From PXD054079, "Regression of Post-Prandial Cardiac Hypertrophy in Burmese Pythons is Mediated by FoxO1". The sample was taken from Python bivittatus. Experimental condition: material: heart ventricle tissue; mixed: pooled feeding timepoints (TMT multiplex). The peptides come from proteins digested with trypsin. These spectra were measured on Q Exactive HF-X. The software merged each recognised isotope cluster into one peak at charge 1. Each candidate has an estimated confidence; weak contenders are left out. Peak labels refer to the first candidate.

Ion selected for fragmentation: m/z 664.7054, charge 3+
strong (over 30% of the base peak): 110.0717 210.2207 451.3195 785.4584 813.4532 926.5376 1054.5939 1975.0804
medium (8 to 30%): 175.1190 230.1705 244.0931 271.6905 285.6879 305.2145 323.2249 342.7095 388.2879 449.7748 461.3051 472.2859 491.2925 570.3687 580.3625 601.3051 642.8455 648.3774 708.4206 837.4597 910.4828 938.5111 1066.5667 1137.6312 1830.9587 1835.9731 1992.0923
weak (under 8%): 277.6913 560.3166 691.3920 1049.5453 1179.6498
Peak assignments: Imm-H at 110.0717, int(NE) at 244.0931, b2^2+ at 285.6879, whole tag at 305.2145, b3^2+ at 342.7095, y1 at 451.3195, b2 at 570.3687, y2 at 580.3625, b8^2+ at 642.8455, y3-17 at 691.3920, y3 at 708.4206, a4 at 785.4584, b4 at 813.4532, y4 at 837.4597, b5 at 926.5376, y5 at 938.5111, y6-17 at 1049.5453, b6 at 1054.5939, y6 at 1066.5667, b7-18 at 1137.6312, y7 at 1179.6498, prec at 1992.0923
Candidates:
* HK[TMTpro]NEIQTEQEK[TMTpro], 0.99
Elemental formula: C73[13C]14H144N20[15N]4O28 | Theoretical neutral mass: 1991.0933 Da | Precursor error: +0.5 ppm | Bond coverage: 9 of 10 | Taxon: Python bivittatus | Measured neutral mass: 1991.094 Da | Order not fixed by the main ion series: H1-K2